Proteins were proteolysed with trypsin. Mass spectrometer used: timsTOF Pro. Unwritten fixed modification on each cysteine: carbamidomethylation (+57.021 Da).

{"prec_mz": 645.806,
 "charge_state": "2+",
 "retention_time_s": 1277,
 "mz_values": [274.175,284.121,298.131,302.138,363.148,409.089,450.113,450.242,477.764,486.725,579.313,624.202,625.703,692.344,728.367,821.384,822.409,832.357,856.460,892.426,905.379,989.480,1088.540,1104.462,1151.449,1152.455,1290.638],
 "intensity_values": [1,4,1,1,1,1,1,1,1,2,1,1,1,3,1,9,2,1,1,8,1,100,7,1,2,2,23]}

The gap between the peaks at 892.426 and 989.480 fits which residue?
Gap of 97.054 observed, consistent with residue mass 97.053 for proline (P).

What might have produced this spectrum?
{"DSVPAENQAGFR": "99%"}

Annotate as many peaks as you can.
b3-H2O = 284.121 | b3 = 302.138 | y4 = 450.242 | y9-NH3++ = 486.725 | y6 = 692.344 | y7 = 821.384 | y8 = 892.426 | y9 = 989.480 | y10 = 1088.540

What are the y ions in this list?
y4, y6, y7, y8, y9 and y10.